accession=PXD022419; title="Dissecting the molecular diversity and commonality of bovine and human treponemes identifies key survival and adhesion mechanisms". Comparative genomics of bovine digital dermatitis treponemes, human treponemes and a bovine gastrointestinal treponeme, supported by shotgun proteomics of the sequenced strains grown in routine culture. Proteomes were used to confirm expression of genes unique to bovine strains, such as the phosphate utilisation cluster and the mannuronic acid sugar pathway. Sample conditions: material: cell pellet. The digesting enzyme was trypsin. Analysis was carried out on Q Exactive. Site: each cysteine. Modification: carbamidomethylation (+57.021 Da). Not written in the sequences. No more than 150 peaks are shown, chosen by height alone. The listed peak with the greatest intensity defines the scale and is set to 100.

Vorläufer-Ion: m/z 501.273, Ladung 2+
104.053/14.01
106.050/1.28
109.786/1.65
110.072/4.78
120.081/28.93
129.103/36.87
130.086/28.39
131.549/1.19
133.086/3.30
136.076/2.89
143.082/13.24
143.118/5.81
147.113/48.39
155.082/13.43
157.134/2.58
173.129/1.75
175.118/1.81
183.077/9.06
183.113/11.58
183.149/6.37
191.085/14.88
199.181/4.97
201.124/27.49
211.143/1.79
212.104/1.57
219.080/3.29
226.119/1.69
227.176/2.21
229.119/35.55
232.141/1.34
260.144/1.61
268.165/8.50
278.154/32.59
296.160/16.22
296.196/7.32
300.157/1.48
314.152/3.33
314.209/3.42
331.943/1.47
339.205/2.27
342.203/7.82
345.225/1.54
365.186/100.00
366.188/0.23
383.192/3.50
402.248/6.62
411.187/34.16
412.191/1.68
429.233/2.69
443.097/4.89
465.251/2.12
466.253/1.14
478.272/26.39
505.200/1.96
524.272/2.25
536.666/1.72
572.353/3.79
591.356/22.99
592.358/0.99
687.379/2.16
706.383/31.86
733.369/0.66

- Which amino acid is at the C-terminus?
  Residue: lysine (K).

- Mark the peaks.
  y1+ +K 147.113
y2+ +M 278.154
y3+ +S 365.186
y4+ +I 478.272
y5+ +L 591.356
y6+ +D 706.383
b2+ +[Gln->pyro-Glu]-QA 183.077
b3+ +L 296.160
b4+ +D 411.187
b5+ +L 524.272
y1-H2O+ 129.103
y1-NH3+ 130.086
y2-H2O+ 260.144
a2+ 155.082
a3+ 268.165
a4+ 383.192
int IS-CO 173.129
int IS-H2O 183.113
int SM-CO 191.085
int LI-CO 199.181
int IS 201.124
int SM 219.080
int LI 227.176
int LD 229.119
int LIS-H2O 296.196
int ALD 300.157
int LIS 314.209
int LDL 342.203
int DLIS 429.233
imm M 104.053
y3+ 13C 366.188
b4+ 13C 412.191
y5+ 13C 592.358

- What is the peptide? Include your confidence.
  1. [Gln->pyro-Glu]-QALDLISMK (0.99)

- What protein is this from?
  Pyrophosphate--fructose 6-phosphate 1-phosphotransferase (pfp, A0A0B7GS32, Treponema phagedenis), residues 23 to 31.